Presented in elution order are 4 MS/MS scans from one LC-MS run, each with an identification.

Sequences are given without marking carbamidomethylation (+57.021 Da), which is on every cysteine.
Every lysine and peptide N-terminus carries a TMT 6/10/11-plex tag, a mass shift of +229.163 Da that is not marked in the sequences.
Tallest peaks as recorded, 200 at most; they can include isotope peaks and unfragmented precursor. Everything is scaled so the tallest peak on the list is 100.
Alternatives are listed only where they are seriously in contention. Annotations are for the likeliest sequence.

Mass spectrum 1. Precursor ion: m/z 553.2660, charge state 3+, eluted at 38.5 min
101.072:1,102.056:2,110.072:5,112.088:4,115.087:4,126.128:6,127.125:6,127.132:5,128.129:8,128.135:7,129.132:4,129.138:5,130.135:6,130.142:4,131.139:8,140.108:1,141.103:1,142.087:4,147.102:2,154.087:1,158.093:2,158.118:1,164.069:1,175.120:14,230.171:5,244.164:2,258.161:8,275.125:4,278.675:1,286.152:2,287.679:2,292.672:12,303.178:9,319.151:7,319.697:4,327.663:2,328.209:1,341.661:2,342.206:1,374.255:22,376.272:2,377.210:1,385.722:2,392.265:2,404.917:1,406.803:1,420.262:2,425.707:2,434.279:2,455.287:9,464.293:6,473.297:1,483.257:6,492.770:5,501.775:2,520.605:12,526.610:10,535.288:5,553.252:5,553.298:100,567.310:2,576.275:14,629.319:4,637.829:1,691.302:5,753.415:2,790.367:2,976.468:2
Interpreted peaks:
Q immonium: 101.072
E immonium: 102.056
R-NH3 immonium: 112.088
reporter ion: 126.128
reporter ion: 127.125
reporter ion: 127.132
reporter ion: 128.129
reporter ion: 128.135
reporter ion: 129.132
reporter ion: 129.138
reporter ion: 130.135
reporter ion: 130.142
reporter ion: 131.139
y1-NH3: 158.093
y1: 175.120
cleaved tag: 230.171
b2(2+): 258.161
y2-NH3: 286.152
b3-H3PO4(2+): 292.672
y2: 303.178
b3(2+): 341.661
b4-H3PO4(2+): 342.206
b5-H3PO4(2+): 385.722
b5-H2O(2+): 425.707
b7-H3PO4(2+): 492.770
precursor-H3PO4(3+): 520.605
y5: 576.275
b10-H3PO4(2+): 629.319
y6: 691.302
y7: 790.367
y9: 976.468
Best candidate: ERS(+79.97)VSVDSGEQR
Estimated probability: 0.99
Organism: Mus musculus

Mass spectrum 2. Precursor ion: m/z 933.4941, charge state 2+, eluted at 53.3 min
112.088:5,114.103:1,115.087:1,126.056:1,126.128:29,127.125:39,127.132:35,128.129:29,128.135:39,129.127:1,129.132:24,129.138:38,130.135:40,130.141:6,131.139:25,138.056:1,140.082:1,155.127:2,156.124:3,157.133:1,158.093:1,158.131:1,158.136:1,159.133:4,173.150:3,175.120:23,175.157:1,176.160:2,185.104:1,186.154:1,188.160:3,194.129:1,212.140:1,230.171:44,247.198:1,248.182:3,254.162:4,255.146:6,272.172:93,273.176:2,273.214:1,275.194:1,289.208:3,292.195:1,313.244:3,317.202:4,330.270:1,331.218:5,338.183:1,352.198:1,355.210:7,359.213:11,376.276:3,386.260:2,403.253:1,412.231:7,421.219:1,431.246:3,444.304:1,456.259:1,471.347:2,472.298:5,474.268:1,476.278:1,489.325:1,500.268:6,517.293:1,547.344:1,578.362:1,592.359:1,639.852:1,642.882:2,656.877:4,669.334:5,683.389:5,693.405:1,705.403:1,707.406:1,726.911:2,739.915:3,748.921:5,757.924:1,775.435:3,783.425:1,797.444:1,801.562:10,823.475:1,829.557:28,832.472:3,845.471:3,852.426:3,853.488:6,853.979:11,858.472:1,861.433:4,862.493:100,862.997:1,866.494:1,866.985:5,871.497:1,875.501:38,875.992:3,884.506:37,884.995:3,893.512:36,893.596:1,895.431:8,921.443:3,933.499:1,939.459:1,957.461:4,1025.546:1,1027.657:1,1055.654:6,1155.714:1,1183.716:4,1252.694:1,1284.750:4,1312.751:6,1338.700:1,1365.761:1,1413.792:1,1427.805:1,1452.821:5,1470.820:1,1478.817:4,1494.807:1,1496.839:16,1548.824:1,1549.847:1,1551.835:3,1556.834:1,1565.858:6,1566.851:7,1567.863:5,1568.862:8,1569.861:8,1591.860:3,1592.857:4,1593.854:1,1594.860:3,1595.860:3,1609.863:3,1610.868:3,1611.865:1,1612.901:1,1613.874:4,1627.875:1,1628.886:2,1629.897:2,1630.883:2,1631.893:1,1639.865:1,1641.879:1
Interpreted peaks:
R-NH3 immonium: 112.088
reporter ion: 126.128
reporter ion: 127.125
reporter ion: 127.132
reporter ion: 128.129
reporter ion: 128.135
reporter ion: 129.127
reporter ion: 129.132
reporter ion: 129.138
reporter ion: 130.135
reporter ion: 130.141
reporter ion: 131.139
y1-NH3: 158.093
y1: 175.120
cleaved tag: 230.171
y2-H2O: 254.162
y2-NH3: 255.146
y2: 272.172
y2 13C: 273.176
a1: 331.218
y3-H3PO4: 355.210
b1: 359.213
a2: 444.304
y4-H3PO4: 456.259
b2: 472.298
b6(2+): 592.359
b7(2+): 656.877
y10-H3PO4(2+): 705.403
b8(2+): 707.406
b9-H3PO4(2+): 748.921
b10-H3PO4(2+): 797.444
a3: 801.562
b3: 829.557
precursor-H3PO4(2+): 884.506
precursor(2+): 933.499
y8-H3PO4: 939.459
a5: 1027.657
b5: 1055.654
a6: 1155.714
b6: 1183.716
b7: 1312.751
b8: 1413.792
b9-H3PO4: 1496.839
Best candidate: ELKPEQETT(+79.97)PR
Estimated probability: 0.99
Organism: Mus musculus

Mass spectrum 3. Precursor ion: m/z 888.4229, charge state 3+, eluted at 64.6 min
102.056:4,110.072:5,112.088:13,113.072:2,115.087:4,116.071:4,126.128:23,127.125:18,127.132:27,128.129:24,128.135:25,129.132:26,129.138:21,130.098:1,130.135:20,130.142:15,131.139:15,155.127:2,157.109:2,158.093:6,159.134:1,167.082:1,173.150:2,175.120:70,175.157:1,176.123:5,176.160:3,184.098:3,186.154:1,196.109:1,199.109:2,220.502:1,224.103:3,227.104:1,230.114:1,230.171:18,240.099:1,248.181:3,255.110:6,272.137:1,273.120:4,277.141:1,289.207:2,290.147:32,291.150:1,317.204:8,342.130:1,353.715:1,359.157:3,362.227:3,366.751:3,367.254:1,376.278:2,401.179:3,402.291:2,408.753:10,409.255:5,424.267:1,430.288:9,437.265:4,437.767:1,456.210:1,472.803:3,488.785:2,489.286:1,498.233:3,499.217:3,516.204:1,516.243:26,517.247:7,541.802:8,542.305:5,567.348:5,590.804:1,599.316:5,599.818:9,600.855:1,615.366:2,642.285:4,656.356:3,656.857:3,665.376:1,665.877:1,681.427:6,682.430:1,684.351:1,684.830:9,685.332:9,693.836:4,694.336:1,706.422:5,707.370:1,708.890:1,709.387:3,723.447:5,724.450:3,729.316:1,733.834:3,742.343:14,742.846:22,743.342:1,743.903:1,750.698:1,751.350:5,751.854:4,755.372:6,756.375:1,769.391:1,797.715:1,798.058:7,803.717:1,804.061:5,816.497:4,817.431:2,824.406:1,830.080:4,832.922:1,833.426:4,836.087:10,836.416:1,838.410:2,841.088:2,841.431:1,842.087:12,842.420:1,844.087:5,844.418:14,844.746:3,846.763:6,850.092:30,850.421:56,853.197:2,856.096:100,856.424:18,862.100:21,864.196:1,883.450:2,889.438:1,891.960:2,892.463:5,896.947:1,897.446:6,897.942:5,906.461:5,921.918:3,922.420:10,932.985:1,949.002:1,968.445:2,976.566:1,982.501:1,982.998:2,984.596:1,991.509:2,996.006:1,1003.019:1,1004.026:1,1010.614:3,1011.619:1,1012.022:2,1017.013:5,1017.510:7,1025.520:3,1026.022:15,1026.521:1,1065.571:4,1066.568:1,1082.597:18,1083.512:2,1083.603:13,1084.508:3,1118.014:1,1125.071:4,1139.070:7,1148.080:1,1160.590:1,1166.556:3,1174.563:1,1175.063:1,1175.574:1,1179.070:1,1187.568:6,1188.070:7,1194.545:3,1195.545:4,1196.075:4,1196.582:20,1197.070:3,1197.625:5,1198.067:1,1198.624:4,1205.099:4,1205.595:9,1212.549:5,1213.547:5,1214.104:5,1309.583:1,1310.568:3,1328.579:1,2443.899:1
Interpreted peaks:
E immonium: 102.056
H immonium: 110.072
R-NH3 immonium: 112.088
reporter ion: 126.128
reporter ion: 127.125
reporter ion: 127.132
reporter ion: 128.129
reporter ion: 128.135
reporter ion: 129.132
reporter ion: 129.138
reporter ion: 130.135
reporter ion: 130.142
reporter ion: 131.139
y1-H2O: 157.109
y1-NH3: 158.093
y1: 175.120
y1 13C: 176.123
cleaved tag: 230.171
y2-H2O: 272.137
y2-NH3: 273.120
a1: 289.207
y2: 290.147
y2 13C: 291.150
b1: 317.204
int. PED: 342.130
b4-NH3(2+): 353.715
b4(2+): 362.227
y3-H2O: 401.179
a2: 402.291
b2: 430.288
y4-H2O: 498.233
y4-NH3: 499.217
int. DDRE: 516.204
y4: 516.243
y4 13C: 517.247
b7(2+): 541.802
b7(2+) 13C: 542.305
b3: 567.348
b8-NH3(2+): 590.804
b8(2+): 599.316
y6-H3PO4: 642.285
y12-H3PO4(2+): 684.830
y12-H3PO4(2+) 13C: 685.332
b4-NH3: 706.422
b4: 723.447
b4 13C: 724.450
y13-H3PO4(2+): 742.343
y13-H3PO4(2+) 13C: 742.846
y13-H3PO4(2+) 13C2: 743.342
y7-H3PO4: 755.372
y7-H3PO4 13C: 756.375
b12-NH3(2+): 832.922
b13-H2O(2+): 896.947
b13-NH3(2+): 897.446
b13-NH3(2+) 13C: 897.942
y16-H3PO4(2+): 921.918
b15-NH3(2+): 982.501
b15-NH3(2+) 13C: 982.998
b16-H3PO4(2+): 1025.520
b7-NH3: 1065.571
b7-NH3 13C: 1066.568
b7: 1082.597
y10-H3PO4: 1083.512
b7 13C: 1083.603
b18(2+): 1187.568
b18(2+) 13C: 1188.070
b19-H3PO4(2+): 1196.075
b8: 1197.625
b8 13C: 1198.624
y11-H3PO4: 1212.549
y11-H3PO4 13C: 1213.547
Best candidate: SLHRPFDDREAQELGS(+79.97)PEDR
Estimated probability: 0.99
Organism: Mus musculus

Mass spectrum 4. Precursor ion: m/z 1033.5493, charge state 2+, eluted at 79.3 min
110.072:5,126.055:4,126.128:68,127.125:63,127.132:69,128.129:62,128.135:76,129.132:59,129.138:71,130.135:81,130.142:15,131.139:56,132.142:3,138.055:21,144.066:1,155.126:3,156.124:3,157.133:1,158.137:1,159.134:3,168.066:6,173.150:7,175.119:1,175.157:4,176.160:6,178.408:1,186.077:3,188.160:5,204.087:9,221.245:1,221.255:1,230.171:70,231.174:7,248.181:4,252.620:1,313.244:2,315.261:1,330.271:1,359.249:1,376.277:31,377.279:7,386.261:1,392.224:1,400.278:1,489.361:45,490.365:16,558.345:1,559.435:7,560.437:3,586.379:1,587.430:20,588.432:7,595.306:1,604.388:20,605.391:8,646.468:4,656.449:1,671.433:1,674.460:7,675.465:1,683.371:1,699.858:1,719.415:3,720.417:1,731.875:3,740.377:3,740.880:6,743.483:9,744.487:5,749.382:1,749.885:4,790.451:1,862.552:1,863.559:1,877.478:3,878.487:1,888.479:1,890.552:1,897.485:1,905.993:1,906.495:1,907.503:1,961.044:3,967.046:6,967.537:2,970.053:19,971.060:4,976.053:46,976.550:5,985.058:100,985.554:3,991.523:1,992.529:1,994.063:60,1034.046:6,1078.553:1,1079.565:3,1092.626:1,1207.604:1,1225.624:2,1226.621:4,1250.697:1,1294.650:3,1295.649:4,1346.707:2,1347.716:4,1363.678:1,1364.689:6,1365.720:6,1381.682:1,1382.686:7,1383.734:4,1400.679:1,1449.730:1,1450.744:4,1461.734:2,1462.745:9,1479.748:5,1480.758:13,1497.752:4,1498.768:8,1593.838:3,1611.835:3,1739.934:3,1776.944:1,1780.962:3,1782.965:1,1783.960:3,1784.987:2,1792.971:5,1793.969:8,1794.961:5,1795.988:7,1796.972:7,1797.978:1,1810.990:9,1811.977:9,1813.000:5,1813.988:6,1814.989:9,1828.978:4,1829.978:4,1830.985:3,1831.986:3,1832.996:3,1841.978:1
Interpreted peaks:
reporter ion: 126.128
reporter ion: 127.125
reporter ion: 127.132
reporter ion: 128.129
reporter ion: 128.135
reporter ion: 129.132
reporter ion: 129.138
reporter ion: 130.135
reporter ion: 130.142
reporter ion: 131.139
reporter ion 13C: 132.142
cleaved tag: 230.171
cleaved tag 13C: 231.174
y1-NH3: 359.249
y1: 376.277
y1 13C: 377.279
y2: 489.361
y2 13C: 490.365
a1: 559.435
a1 13C: 560.437
y3-H2O: 586.379
b1: 587.430
b1 13C: 588.432
b6(2+): 595.306
y3: 604.388
y3 13C: 605.391
a2: 646.468
b2-H2O: 656.449
b2: 674.460
b2 13C: 675.465
y4: 719.415
y4 13C: 720.417
b10-H3PO4(2+): 740.377
b3-H3PO4: 743.483
b3-H3PO4 13C: 744.487
y5: 790.451
y6: 877.478
y6 13C: 878.487
b4-H3PO4: 890.552
y7: 991.523
y7 13C: 992.529
y8: 1078.553
y9-H2O: 1207.604
y9: 1225.624
y10-H3PO4: 1294.650
y10-H3PO4 13C: 1295.649
y11-H3PO4: 1381.682
b10-H3PO4: 1479.748
Best candidate: KSS(+79.97)FSNSADDIK
Estimated probability: 0.98
Organism: Mus musculus

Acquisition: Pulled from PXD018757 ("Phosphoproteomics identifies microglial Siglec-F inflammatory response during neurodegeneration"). The material is from Mus musculus. Sample conditions: method: TMT labelled, phosphopeptide enrichment, LC-MS/MS. Proteins were proteolysed with trypsin. The method of fragmentation was HCD.